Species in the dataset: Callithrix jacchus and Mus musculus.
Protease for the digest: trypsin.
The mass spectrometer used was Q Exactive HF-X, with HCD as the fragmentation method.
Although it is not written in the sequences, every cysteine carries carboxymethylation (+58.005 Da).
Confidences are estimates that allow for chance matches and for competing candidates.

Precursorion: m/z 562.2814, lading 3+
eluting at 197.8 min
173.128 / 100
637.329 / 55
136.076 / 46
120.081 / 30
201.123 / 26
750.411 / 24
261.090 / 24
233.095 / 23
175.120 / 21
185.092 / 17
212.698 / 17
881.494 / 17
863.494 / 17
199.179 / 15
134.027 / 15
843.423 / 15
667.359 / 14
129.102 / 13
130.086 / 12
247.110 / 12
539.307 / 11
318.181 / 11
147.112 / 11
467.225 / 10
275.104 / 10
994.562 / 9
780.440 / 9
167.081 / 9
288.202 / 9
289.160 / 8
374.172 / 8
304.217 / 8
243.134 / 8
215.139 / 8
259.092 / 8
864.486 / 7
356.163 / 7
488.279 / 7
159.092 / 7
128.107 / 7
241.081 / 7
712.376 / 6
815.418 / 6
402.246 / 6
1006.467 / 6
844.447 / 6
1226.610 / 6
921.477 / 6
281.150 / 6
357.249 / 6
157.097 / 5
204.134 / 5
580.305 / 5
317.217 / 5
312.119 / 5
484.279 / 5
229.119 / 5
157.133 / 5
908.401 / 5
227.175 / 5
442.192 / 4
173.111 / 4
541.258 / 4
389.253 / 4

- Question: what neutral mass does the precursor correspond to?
  That works out to 1683.822 Da: (m/z − 1.00728) × 3.

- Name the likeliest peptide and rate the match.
  SIEEACLTLQHLNR 0.99

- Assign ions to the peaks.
  173.128 = a2; 175.120 = y1; 201.123 = b2; 289.160 = y2; 402.246 = y3; 539.307 = y4; 667.359 = y5; 780.440 = y6; 863.494 = y7-H2O; 881.494 = y7; 994.562 = y8; 1226.610 = y10
Likely also present: EMLIGIYER [z=2] - 261.090 = b2; 374.172 = b3; 467.225 = y3; 580.305 = y4; 637.329 = y5; 750.411 = y6